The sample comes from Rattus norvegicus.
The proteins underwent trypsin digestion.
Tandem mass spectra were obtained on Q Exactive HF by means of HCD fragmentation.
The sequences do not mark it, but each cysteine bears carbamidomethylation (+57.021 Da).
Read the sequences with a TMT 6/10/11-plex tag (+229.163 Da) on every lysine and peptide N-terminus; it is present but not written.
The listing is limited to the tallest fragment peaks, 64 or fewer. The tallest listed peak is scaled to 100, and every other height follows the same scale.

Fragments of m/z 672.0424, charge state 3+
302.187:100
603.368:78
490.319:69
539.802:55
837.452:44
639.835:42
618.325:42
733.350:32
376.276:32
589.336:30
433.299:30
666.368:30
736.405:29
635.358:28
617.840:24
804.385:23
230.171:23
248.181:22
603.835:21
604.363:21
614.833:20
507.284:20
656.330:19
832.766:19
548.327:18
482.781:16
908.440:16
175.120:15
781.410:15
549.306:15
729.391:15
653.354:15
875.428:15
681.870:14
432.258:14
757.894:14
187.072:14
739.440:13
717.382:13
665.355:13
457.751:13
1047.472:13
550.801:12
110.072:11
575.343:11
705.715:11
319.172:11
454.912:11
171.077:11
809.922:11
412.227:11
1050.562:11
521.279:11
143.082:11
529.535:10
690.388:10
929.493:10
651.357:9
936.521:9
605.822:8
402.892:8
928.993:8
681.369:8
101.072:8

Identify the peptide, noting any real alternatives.
* RPAGQPQNVTTSGDK	98%

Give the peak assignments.
539.802: b_8²⁺ | 837.452: y_6 | 618.325: y_4-NH3 | 376.276: y_1 | 589.336: b_9²⁺ | 666.368: prec-NH3³⁺ | 736.405: y_5 | 635.358: y_4 | 230.171: cleaved tag | 548.327: y_3 | 482.781: b_7²⁺ | 681.870: b_11-NH3²⁺ | 757.894: y_13-NH3²⁺ | 739.440: b_5 | 1050.562: y_8 | 690.388: b_11²⁺ | 936.521: y_7 | 101.072: immonium Q

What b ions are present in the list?
b5, b7, b8, b9 and b11.

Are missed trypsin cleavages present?
Zero missed sites.